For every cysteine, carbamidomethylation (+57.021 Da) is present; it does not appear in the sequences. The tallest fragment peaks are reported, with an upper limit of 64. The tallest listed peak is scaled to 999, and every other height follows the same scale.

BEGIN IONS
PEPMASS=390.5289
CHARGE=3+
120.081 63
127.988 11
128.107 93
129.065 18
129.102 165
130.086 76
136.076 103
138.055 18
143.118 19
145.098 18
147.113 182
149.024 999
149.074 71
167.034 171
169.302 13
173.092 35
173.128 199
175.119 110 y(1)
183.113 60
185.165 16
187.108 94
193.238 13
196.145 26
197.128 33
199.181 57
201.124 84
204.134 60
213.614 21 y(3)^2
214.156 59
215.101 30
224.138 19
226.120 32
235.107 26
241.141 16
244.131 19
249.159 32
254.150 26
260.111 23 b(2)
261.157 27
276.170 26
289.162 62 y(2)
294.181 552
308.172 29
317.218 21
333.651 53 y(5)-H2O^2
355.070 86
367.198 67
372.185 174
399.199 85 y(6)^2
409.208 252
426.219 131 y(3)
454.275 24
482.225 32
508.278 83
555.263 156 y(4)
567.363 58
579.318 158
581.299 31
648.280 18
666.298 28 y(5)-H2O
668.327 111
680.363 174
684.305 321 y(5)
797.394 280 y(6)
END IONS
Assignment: MQILEEHNR, high
Formula: C48H80N16O16S; Matched intensity: 21%; Cleavages seen: 7 of 8; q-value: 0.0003

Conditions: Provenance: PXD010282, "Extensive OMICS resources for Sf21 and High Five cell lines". The study's record names Spodoptera frugiperda and Trichoplusia ni. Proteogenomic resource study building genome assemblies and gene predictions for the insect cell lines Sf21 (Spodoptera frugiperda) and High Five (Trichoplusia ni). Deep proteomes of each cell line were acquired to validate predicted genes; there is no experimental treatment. The sample: strain: High Five; material: cells; extract: tryptic peptides, high pH reversed-phase prefractionated; method: MaxQuant Andromeda peak list, HCD FTMS. The proteins were cleaved with trypsin. Multiply charged fragments may be listed at their singly charged m/z, since the data were charge-deconvoluted.